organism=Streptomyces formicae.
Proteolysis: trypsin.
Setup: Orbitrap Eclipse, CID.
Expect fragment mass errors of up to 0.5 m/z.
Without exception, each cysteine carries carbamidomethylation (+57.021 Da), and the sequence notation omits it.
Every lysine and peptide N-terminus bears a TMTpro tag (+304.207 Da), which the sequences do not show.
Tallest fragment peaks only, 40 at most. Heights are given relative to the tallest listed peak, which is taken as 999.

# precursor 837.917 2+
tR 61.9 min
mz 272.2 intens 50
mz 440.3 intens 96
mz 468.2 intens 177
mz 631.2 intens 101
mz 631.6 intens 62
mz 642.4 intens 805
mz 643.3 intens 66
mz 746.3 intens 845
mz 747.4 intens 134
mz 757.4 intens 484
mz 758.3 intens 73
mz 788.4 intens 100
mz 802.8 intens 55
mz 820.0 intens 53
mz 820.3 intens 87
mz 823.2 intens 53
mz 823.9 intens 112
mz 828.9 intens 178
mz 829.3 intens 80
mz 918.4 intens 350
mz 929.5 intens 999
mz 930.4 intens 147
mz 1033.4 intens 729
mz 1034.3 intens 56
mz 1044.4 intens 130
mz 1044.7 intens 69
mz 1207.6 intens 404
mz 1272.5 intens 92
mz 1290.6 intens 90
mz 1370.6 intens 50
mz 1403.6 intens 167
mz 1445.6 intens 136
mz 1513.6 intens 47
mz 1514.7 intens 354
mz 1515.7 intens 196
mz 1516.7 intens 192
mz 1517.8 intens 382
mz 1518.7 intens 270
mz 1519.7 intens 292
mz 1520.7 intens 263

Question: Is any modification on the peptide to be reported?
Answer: No, none to report.

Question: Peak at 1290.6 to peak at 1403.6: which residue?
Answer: gap=113.0; residue=leucine or isoleucine (L/I); residue mass=113.1

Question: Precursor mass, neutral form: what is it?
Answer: By the relation M = (m/z − 1.00728) × 2, M is 1673.819 Da.

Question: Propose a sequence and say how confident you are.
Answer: YYDGDDASVLPR 99%

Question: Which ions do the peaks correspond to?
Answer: y2 at 272.2, y6 at 642.4, y7 at 757.4, y9 at 929.5, y10 at 1044.4, y11 at 1207.6, b1 at 468.2, b2 at 631.2, b3 at 746.3, b5 at 918.4, b6 at 1033.4, b9 at 1290.6, b10 at 1403.6, b9-H2O at 1272.5, a1 at 440.3, parent-H2O 2+ at 828.9, y6 isotope at 643.3, b3 isotope at 747.4, y7 isotope at 758.3, y9 isotope at 930.4, b6 isotope at 1034.3

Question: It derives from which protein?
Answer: Dihydroxy-acid dehydratase (ilvD, A0A291QDH3), residues 248 to 259.

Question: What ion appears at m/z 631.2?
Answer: m/z 631.2 is assigned as b2, that is, the first 2 residues (YY), charge 1+.

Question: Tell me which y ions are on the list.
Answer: y2, y6, y7, y9, y10 and y11.